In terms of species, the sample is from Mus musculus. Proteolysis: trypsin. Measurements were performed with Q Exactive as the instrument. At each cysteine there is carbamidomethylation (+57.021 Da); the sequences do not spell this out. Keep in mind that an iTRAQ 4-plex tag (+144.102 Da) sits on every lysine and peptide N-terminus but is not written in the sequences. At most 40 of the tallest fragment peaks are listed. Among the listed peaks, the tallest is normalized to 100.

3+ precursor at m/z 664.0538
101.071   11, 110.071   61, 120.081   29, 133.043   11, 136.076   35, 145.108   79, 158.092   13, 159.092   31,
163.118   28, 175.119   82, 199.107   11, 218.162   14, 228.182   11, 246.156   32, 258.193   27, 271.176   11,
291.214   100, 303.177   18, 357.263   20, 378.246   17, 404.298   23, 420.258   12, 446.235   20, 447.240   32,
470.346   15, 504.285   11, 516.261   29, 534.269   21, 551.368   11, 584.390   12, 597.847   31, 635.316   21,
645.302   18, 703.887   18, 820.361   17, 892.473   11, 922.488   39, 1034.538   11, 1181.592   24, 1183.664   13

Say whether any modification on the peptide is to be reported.
Negative.

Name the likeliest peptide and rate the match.
IVLNPDKPVVEWHR (confidence 99%)

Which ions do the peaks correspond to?
110.07 = imm H; 145.11 = whole tag; 158.09 = y1-NH3; 159.09 = imm W; 175.12 = y1; 258.19 = b1; 357.26 = b2; 470.35 = b3; 584.39 = b4; 597.85 = y8^2; 703.89 = y10^2; 922.49 = y7